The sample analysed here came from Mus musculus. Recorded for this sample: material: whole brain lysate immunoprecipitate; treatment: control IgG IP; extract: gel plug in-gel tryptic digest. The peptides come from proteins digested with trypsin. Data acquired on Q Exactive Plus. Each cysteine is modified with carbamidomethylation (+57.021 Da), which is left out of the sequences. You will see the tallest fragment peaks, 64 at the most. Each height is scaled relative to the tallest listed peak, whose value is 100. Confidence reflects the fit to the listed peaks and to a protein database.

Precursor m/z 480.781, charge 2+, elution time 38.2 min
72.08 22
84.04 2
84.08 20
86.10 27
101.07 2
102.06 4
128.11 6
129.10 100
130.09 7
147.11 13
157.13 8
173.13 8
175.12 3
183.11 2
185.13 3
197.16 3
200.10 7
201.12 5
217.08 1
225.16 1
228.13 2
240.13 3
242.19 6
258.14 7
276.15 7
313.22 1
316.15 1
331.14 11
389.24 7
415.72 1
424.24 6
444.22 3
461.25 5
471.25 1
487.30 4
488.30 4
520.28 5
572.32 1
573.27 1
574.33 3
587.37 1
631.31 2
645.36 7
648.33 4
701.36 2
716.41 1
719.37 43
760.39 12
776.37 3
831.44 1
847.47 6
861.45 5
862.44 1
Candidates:
#1 LKAQMIEK, 99%
Modifications: none
Matched intensity: 70%
Species: Mus musculus
Ions assigned: 147.11 [y1]; 276.15 [y2]; 389.24 [y3]; 520.28 [y4]; 648.33 [y5]; 719.37 [y6]; 847.47 [y7]; 424.24 [y7++]; 242.19 [b2]; 313.22 [b3]; 572.32 [b5]; 129.10 [y1-H2O]; 130.09 [y1-NH3]; 258.14 [y2-H2O]; 631.31 [y5-NH3]; 701.36 [y6-H2O]; 415.72 [y7-NH3++]; 225.16 [b2-NH3]; 331.14 [internal AQM]; 444.22 [internal AQMI]; 84.04 [imm E-H2O]; 84.08 [imm K-NH3]; 86.10 [imm L/I]; 101.07 [imm Q]; 102.06 [imm E]